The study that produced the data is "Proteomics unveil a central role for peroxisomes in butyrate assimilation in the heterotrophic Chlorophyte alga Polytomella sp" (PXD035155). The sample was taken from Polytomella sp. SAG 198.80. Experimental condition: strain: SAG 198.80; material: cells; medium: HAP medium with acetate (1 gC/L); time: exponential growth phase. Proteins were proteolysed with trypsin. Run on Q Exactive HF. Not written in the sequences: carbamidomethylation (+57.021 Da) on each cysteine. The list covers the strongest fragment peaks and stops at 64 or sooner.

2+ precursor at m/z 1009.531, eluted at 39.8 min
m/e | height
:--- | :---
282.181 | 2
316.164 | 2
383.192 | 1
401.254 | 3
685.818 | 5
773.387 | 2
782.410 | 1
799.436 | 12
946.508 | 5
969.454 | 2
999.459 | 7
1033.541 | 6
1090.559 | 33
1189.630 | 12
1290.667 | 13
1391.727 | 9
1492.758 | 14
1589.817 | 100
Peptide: LPAFPTTTVGSFPQTAQVR
P(correct): 99%
Modified residues: none
Formula: C92H144N24O27
Bond coverage: 10 of 18
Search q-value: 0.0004
Measured neutral mass: 2017.047 Da
Annotated peaks: 282.18 (b3), 316.16 (internal PAF), 782.41 (y7-NH3), 799.44 (y7), 946.51 (y8), 1033.54 (y9), 1090.56 (y10), 1189.63 (y11), 1290.67 (y12), 1391.73 (y13), 1492.76 (y14), 1589.82 (y15)